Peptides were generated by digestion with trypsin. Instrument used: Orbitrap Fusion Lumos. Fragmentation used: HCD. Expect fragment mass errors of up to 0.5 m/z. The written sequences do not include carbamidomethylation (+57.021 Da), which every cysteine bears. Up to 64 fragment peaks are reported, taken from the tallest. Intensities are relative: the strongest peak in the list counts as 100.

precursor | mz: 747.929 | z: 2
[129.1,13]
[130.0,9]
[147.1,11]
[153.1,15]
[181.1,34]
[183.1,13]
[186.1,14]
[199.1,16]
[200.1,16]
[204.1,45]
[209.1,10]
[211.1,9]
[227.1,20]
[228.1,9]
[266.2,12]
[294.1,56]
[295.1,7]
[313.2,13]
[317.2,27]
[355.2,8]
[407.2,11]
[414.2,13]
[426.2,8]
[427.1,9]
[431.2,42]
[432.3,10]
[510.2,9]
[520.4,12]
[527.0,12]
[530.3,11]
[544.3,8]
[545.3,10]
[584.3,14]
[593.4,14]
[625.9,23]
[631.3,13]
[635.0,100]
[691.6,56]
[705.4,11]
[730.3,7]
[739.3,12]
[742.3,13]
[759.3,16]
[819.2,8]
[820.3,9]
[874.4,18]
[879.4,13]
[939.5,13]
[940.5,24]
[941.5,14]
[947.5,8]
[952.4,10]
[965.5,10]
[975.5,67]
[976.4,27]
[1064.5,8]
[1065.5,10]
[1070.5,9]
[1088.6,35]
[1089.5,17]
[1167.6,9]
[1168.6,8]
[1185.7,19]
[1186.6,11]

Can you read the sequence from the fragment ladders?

Neutral precursor mass: 1493.843 Da, from m/z 747.929 at charge 2+.

y series, read from the C-terminus, starting from water plus a proton (19.018):
y1 147.1: +128.1 = K/Q
y2 204.1: +57.0 = G
y3 317.2: +113.1 = L/I
y4 431.2: +114.0 = N
y5 530.3: +99.1 = V
y6 631.3: +101.0 = T
y7 759.3: +128.0 = K/Q
y8 874.4: +115.1 = D
y9 975.5: +101.1 = T
y10 1088.6: +113.1 = L/I
y11 1185.7: +97.1 = P
Interval from the last y ion to the full peptide (MH+): 309.2 = residues left unassigned

b ions: N-terminus first, starting mass one proton (1.007):
b2 227.1: +226.1 = maybe E + P, or L/I + L/I; order not shown
b 407.2: +180.1 = residues left unassigned
b 520.4: +113.2 = L/I
b 965.5: +445.1 = residues left unassigned
b 1064.5: +99.0 = V

Given the precursor mass, the b ion at 227.1 and the y ion at 1185.7 break bonds that are 83.1 apart: residues left unassigned

Putting the steps together: [gap 226.1][gap 83.1]PLTD(K/Q)TVNLG(K/Q). This is not a full sequence. I and L are not distinguished.

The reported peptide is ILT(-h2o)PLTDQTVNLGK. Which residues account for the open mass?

Gap 226.1 -> IL (226.168)
Gap 83.1 -> T(-h2o) (83.037)
The whole peptide comes to 1493.845 Da, against 1493.843 measured.

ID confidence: 90%
Peaks accounted for:
| m/z | ion |
|---|---|
| 129.1 | y1-H2O |
| 147.1 | y1 |
| 186.1 | y2-H2O |
| 199.1 | a2 |
| 204.1 | y2 |
| 209.1 | b2-H2O |
| 227.1 | b2 |
| 317.2 | y3 |
| 407.2 | b4 |
| 414.2 | y4-NH3 |
| 431.2 | y4 |
| 432.3 | y4 13C |
| 520.4 | b5 |
| 530.3 | y5 |
| 593.4 | a6 or y11++ |
| 631.3 | y6 |
| 635.0 | y12++ |
| 691.6 | y13++ |
| 759.3 | y7 |
| 874.4 | y8 |
| 947.5 | b9-H2O |
| 965.5 | b9 |
| 975.5 | y9 |
| 976.4 | y9 13C |
| 1064.5 | b10 |
| 1088.6 | y10 |
| 1089.5 | y10 13C |
| 1167.6 | y11-H2O |
| 1185.7 | y11 |
| 1186.6 | y11 13C |